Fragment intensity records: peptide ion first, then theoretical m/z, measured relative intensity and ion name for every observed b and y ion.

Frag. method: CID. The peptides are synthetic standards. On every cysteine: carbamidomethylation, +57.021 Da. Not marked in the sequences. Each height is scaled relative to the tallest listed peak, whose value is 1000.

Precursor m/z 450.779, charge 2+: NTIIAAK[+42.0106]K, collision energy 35
1) moz 216.098 int 170 assignment b2+
2) moz 317.218 int 20 assignment y2+
3) moz 329.182 int 220 assignment b3+
4) moz 343.234 int 20 assignment y6++
5) moz 388.255 int 70 assignment y3+
6) moz 393.758 int 10 assignment y7++
7) moz 442.266 int 1000 assignment b4+
8) moz 459.293 int 190 assignment y4+
9) moz 513.303 int 30 assignment b5+
10) moz 572.377 int 590 assignment y5+
11) moz 685.461 int 370 assignment y6+
12) moz 754.446 int 30 assignment b7+

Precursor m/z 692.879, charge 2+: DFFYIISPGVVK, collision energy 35
1) moz 246.181 int 60 assignment y2+
2) moz 263.103 int 110 assignment b2+
3) moz 345.250 int 40 assignment y3+
4) moz 350.224 int 20 assignment y7++
5) moz 402.271 int 10 assignment y4+
6) moz 410.171 int 260 assignment b3+
7) moz 488.297 int 70 assignment y9++
8) moz 499.324 int 640 assignment y5+
9) moz 561.832 int 210 assignment y10++
10) moz 573.234 int 420 assignment b4+
11) moz 586.356 int 1000 assignment y6+
12) moz 635.366 int 130 assignment y11++
13) moz 686.318 int 150 assignment b5+
14) moz 699.440 int 330 assignment y7+
15) moz 799.403 int 790 assignment b6+
16) moz 812.524 int 420 assignment y8+
17) moz 886.435 int 450 assignment b7+
18) moz 975.587 int 390 assignment y9+
19) moz 1040.509 int 20 assignment b9+
20) moz 1122.656 int 110 assignment y10+
21) moz 1139.577 int 170 assignment b10+
22) moz 1238.646 int 180 assignment b11+

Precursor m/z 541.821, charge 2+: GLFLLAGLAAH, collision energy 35
1) moz 156.077 int 40 assignment y1+
2) moz 171.113 int 10 assignment b2+
3) moz 227.114 int 150 assignment y2+
4) moz 298.151 int 280 assignment y3+
5) moz 318.181 int 130 assignment b3+
6) moz 383.235 int 20 assignment y8++
7) moz 411.235 int 230 assignment y4+
8) moz 431.265 int 340 assignment b4+
9) moz 456.769 int 180 assignment y9++
10) moz 468.257 int 1000 assignment y5+
11) moz 513.311 int 110 assignment y10++
12) moz 615.386 int 880 assignment b6+
13) moz 652.378 int 360 assignment y7+
14) moz 672.408 int 180 assignment b7+
15) moz 765.462 int 150 assignment y8+
16) moz 785.492 int 310 assignment b8+
17) moz 856.529 int 180 assignment b9+
18) moz 912.530 int 60 assignment y9+
19) moz 927.566 int 50 assignment b10+

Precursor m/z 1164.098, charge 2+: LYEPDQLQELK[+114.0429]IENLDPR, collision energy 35
1) moz 387.199 int 30 assignment y3+
2) moz 406.197 int 10 assignment b3+
3) moz 500.283 int 20 assignment y4+
4) moz 614.326 int 160 assignment y5+
5) moz 618.277 int 20 assignment b5+
6) moz 743.368 int 330 assignment y6+
7) moz 746.336 int 40 assignment b6+
8) moz 855.463 int 30 assignment y13++
9) moz 856.452 int 390 assignment y7+
10) moz 857.438 int 140 assignment b13++
11) moz 859.420 int 70 assignment b7+
12) moz 961.503 int 1000 assignment y15++
13) moz 971.002 int 40 assignment b15++
14) moz 987.478 int 60 assignment b8+
15) moz 1026.024 int 120 assignment y16++
16) moz 1098.590 int 420 assignment y8+
17) moz 1107.556 int 150 assignment y17++
18) moz 1116.521 int 100 assignment b9+
19) moz 1211.674 int 230 assignment y9+
20) moz 1229.605 int 140 assignment b10+
21) moz 1340.717 int 190 assignment y10+
22) moz 1468.775 int 230 assignment y11+
23) moz 1471.743 int 180 assignment b11+
24) moz 1581.859 int 100 assignment y12+
25) moz 1584.827 int 180 assignment b12+
26) moz 1709.918 int 60 assignment y13+
27) moz 1713.869 int 100 assignment b13+
28) moz 1824.945 int 10 assignment y14+
29) moz 1827.912 int 30 assignment b14+
30) moz 1921.998 int 50 assignment y15+
31) moz 1940.996 int 90 assignment b15+

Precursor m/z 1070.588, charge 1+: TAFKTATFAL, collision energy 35
1) moz 448.255 int 60 assignment b4+
2) moz 549.303 int 220 assignment b5+
3) moz 620.340 int 280 assignment b6+
4) moz 623.340 int 30 assignment y6+
5) moz 721.388 int 210 assignment b7+
6) moz 751.435 int 90 assignment y7+
7) moz 868.456 int 860 assignment b8+
8) moz 898.503 int 110 assignment y8+
9) moz 939.493 int 1000 assignment b9+
10) moz 969.540 int 10 assignment y9+

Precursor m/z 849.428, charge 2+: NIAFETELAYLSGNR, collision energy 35
1) moz 289.162 int 20 assignment y2+
2) moz 299.171 int 60 assignment b3+
3) moz 346.183 int 240 assignment y3+
4) moz 433.215 int 620 assignment y4+
5) moz 446.240 int 60 assignment b4+
6) moz 447.246 int 20 assignment y8++
7) moz 511.767 int 10 assignment y9++
8) moz 546.299 int 430 assignment y5+
9) moz 562.291 int 10 assignment y10++
10) moz 575.282 int 80 assignment b5+
11) moz 626.812 int 30 assignment y11++
12) moz 676.330 int 60 assignment b6+
13) moz 700.346 int 70 assignment y12++
14) moz 709.363 int 1000 assignment y6+
15) moz 735.865 int 70 assignment y13++
16) moz 780.400 int 640 assignment y7+
17) moz 792.407 int 110 assignment y14++
18) moz 805.373 int 360 assignment b7+
19) moz 893.484 int 350 assignment y8+
20) moz 918.457 int 240 assignment b8+
21) moz 989.494 int 510 assignment b9+
22) moz 1022.527 int 160 assignment y9+
23) moz 1123.574 int 280 assignment y10+
24) moz 1152.557 int 480 assignment b10+
25) moz 1252.617 int 220 assignment y11+
26) moz 1265.641 int 460 assignment b11+
27) moz 1352.673 int 370 assignment b12+
28) moz 1399.685 int 180 assignment y12+
29) moz 1409.695 int 20 assignment b13+
30) moz 1470.722 int 180 assignment y13+
31) moz 1523.738 int 40 assignment b14+